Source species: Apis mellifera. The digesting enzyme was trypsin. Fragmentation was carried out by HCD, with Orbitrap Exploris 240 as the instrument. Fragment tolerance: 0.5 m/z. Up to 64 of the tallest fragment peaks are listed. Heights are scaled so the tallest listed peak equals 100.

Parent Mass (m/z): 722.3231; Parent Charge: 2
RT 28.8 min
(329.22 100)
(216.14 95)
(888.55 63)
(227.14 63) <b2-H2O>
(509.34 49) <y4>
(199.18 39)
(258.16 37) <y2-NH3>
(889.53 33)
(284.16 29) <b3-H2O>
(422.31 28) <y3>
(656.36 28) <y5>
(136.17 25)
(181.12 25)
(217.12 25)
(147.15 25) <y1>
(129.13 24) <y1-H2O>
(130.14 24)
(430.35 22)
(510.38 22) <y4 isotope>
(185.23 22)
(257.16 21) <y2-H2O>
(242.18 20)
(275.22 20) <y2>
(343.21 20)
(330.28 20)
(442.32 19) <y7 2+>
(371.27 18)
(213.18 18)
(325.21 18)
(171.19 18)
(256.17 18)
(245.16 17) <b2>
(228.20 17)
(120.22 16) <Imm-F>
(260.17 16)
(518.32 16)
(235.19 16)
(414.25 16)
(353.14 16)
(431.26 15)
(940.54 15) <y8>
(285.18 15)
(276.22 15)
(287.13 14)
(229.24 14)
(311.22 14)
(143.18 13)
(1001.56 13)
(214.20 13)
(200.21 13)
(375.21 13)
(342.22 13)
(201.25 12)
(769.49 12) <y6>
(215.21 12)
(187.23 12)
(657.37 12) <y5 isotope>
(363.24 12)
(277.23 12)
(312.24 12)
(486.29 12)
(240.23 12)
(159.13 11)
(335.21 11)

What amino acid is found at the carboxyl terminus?
Residue: lysine (K).

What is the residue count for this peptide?
13 residues in total.

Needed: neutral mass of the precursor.
Neutral mass = 2 × (m/z − 1.00728) = 1442.632 Da.

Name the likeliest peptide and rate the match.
{"EDGSDGNLFSFQK": "99%"}

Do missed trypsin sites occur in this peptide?
There are none.

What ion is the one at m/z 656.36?
m/z 656.36 is labelled y5, which refers to the last 5 residues (FSFQK), charge 1+.

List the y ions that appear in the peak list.
y1, y2, y3, y4, y5, y6, y7 and y8.

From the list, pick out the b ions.
b2.